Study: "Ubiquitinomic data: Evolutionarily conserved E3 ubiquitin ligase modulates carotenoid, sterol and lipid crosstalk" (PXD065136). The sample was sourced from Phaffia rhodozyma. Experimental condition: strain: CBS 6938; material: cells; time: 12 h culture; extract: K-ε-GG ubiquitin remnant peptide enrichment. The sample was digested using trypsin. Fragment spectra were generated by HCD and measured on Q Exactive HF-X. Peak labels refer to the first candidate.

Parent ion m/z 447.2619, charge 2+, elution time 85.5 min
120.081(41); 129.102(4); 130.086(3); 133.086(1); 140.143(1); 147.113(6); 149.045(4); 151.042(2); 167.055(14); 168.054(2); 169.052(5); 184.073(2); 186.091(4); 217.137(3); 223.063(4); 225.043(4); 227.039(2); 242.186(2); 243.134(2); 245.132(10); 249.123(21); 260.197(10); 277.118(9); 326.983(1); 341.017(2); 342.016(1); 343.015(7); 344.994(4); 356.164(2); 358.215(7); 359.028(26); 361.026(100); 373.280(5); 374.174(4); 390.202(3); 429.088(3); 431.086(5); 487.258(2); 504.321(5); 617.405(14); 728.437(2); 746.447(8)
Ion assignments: 147.113 = y1 | 260.197 = y2 | 373.280 = y3 | 504.321 = y4 | 617.405 = y5 | 746.447 = y6 | 277.118 = b2 | 390.202 = b3 | 129.102 = y1-18 | 130.086 = y1-17 | 242.186 = y2-18 | 728.437 = y6-18 | 249.123 = a2 | 356.164 = int ELM-18 | 358.215 = int LMI | 374.174 = int ELM | 487.258 = int ELMI | 120.081 = imm(F)
First choice: FELMILK
Match confidence: almost certain, 99%
Other possibilities: none
Formula: C43H72N8O10S | Error: +0.0 ppm | Cleavages seen: 6 of 6 | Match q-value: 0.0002 | From protein: Ribosomal protein (A0A0F7SLH7) | Residues: 132-138 | Species: Phaffia rhodozyma | Order taken from the database: none